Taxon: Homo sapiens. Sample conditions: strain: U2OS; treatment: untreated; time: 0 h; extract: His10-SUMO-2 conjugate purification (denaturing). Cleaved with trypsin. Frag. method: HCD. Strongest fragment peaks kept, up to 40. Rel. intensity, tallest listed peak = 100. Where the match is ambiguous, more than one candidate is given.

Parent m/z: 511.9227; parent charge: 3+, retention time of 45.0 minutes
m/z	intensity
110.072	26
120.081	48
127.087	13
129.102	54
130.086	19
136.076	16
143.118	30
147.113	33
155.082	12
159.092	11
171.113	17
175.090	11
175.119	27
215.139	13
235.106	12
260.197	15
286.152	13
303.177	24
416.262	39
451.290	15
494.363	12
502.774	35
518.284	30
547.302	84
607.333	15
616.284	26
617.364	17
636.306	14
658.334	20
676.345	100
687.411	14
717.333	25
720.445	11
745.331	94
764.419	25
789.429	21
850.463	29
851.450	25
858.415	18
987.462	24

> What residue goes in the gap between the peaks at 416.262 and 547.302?
The difference is 131.040, which corresponds to methionine (M), residue mass 131.040.

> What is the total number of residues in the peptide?
Peptide length = 12 residues.

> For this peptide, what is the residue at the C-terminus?
Arginine, R.

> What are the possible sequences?
AMREQELEMLQR
Confidence: confident, 99%

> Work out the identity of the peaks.
676.345 y5, 745.331 b6, 547.302 y4, 416.262 y3, 175.119 y1, 616.284 b5, 717.333 a6, 303.177 y2, 987.462 b8, 789.429 y6, 658.334 y5-H2O, 858.415 b7, 286.152 y2-NH3, 175.090 a2

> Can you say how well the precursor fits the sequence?
The mass error is +1.5 ppm, as the calculated m/z is 511.9219.

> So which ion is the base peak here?
m/z 676.345 is due to y5, that is, the last 5 residues (EMLQR), charge 1+.

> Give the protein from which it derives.
Splicing factor Cactin (CACTIN, Q8WUQ7), residues 259 to 270.

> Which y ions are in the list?
y1, y2, y3, y4, y5 and y6.